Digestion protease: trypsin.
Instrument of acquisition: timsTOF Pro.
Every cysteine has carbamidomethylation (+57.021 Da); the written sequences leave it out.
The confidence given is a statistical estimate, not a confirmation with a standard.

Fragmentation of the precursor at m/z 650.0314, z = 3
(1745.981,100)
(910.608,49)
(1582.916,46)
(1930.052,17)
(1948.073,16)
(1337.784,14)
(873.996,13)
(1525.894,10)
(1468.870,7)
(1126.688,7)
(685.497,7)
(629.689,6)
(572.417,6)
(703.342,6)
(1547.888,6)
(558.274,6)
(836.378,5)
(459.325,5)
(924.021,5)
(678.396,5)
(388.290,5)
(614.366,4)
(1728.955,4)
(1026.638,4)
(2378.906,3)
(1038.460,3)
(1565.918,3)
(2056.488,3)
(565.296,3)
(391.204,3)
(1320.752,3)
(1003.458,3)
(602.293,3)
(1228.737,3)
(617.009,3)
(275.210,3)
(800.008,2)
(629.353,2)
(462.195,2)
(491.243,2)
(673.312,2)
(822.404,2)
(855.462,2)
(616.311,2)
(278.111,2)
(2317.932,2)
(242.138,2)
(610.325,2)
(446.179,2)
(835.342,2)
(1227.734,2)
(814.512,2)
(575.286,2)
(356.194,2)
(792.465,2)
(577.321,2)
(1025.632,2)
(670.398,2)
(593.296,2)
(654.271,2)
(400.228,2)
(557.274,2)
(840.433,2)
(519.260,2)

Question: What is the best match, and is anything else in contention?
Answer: TTYGGLQTTDPQLLALKK
Match confidence: very strong

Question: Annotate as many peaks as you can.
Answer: y2 = 275.210, y3 = 388.290, y4 = 459.325, y5 = 572.417, y6 = 685.497, y8 = 910.608, y9 = 1025.632, y10 = 1126.688, y11 = 1227.734, y11^2 = 614.366, y12^2 = 678.396, y13 = 1468.870, y14 = 1525.894, y15 = 1582.916, y16 = 1745.981, y17^2 = 924.021, b6 = 593.296, b8 = 822.404, b10 = 1038.460, y12-H2O = 1337.784, y15-NH3 = 1565.918, y16-NH3 = 1728.955, b5-H2O = 462.195, b6-H2O = 575.286, b7-H2O = 703.342, a6 = 565.296, precursor = 1948.073, int(YGG) = 278.111, int(GGLQ) = 356.194, y11 M+1 = 1228.737

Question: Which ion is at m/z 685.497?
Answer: The ion observed at m/z 685.497 is y6. It represents the last 6 residues (LLALKK), charge 1+.

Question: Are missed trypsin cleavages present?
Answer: 1, on the C-terminal side of K17.

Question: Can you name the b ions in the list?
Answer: b6, b8 and b10.

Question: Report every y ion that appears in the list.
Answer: y2, y3, y4, y5, y6, y8, y9, y10, y11, y12, y13, y14, y15, y16 and y17.